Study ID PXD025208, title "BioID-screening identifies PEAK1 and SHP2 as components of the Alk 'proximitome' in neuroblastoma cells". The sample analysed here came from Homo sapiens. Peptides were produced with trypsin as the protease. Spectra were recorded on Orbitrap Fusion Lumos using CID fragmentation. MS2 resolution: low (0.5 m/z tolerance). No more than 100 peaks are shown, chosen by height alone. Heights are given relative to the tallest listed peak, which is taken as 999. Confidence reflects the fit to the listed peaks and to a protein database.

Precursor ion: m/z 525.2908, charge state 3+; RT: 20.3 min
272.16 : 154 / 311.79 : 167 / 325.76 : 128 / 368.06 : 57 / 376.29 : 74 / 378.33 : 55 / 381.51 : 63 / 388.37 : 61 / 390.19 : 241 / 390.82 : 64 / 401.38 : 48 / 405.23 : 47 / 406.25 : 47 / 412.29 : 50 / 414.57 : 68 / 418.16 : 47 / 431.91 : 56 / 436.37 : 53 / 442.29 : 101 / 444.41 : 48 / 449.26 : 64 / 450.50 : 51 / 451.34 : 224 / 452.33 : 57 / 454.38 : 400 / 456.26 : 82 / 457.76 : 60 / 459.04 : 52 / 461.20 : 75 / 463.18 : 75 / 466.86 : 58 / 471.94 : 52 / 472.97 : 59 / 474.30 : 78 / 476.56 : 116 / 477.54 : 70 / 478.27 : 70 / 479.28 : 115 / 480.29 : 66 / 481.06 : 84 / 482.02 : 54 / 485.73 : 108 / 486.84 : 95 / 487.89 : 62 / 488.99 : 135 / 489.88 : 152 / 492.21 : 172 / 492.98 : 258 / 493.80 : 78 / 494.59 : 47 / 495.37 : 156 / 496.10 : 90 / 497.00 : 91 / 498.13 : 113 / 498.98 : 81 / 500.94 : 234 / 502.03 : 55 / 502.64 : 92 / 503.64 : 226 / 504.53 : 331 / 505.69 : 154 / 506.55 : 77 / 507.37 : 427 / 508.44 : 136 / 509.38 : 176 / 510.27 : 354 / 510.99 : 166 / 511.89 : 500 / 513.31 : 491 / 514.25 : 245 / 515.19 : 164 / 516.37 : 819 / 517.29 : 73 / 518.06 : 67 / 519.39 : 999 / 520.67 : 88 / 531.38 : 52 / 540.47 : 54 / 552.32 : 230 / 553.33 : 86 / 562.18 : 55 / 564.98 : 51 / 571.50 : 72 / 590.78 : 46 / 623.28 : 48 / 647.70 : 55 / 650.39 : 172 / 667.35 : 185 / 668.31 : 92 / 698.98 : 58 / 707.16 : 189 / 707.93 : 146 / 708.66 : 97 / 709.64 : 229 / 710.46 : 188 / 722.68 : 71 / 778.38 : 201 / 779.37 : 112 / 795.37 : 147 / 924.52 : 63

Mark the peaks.
325.76: b3^2, 390.19: b4^2, 442.29: b1, 451.34: y1, 452.33: y1 M+1, 454.38: b5^2, 511.89: b6^2, 513.31: b2, 519.39: prec-H2O^3, 531.38: y6^2, 552.32: y2, 553.33: y2 M+1, 650.39: b3, 667.35: y3, 668.31: y3 M+1, 795.37: y4, 924.52: y5

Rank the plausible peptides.
1. (+304.21)-HAHEQDTK(+304.21) (very strong)

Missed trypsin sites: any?
It has none.

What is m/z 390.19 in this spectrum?
The annotation at m/z 390.19 is b4^2, which stands for the first 4 residues (HAHE), charge 2+.

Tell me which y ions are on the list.
y1, y2, y3, y4, y5 and y6.

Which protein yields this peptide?
Bridge-like lipid transfer protein family member 3B (BLTP3B, A0JNW5), residues 660 to 667.